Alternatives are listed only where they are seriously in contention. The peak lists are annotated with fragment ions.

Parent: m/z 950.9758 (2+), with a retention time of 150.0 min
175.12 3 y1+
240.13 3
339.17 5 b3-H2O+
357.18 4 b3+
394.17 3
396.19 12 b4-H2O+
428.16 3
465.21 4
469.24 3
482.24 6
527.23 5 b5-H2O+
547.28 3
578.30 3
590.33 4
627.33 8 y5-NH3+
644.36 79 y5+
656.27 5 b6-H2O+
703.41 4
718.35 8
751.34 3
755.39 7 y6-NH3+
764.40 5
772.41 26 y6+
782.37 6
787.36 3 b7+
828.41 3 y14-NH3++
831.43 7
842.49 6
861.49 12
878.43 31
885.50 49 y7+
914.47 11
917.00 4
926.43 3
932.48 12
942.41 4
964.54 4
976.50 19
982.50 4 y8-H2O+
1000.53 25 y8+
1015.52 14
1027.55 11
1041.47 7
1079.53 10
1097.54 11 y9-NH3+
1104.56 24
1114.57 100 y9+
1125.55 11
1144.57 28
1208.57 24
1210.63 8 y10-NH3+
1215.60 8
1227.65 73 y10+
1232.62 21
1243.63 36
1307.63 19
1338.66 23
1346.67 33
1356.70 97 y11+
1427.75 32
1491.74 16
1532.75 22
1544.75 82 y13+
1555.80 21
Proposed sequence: EVQGMEINDLQPMQIR
Match probability: 90%
Chemical formula: C79H133N23O27S2; Theoretical neutral mass: 1899.9183 Da; Error: +9.9 ppm; Bonds covered: 9 of 15; Neutral mass: 1899.937 Da; Order not fixed by the main ion series: E1-Q3, G4-M5, P12-I15
Likely interfering peptide: NPAQALVEM[+15.9949]TLAEQQSR, 2+, precursor 951.48. Ions: b5+ 482.24, y6+ 718.35, y7+ 831.43, y8+ 932.48, y11+ 1307.63, y13+ 1491.74

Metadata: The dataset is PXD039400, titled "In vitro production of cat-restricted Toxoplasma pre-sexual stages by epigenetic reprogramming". The study covers Homo sapiens and Toxoplasma gondii RH. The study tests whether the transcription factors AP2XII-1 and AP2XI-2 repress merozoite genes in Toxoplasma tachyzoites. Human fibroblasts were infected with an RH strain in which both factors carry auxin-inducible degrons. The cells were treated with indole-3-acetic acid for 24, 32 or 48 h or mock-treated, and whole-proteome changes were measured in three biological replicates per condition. Sample details: strain: RH AP2XII-1 mAID / AP2XI-2 mAID; material: infected human foreskin fibroblast cells; genotype: AP2XII-1 and AP2XI-2 conditional double knockdown (auxin-inducible degron); treatment: indole-3-acetic acid (AP2 depletion); time: 48 h; medium: DMEM with 10% fetal bovine serum. Cleaved with trypsin. The mass spectrometer was Q Exactive HF.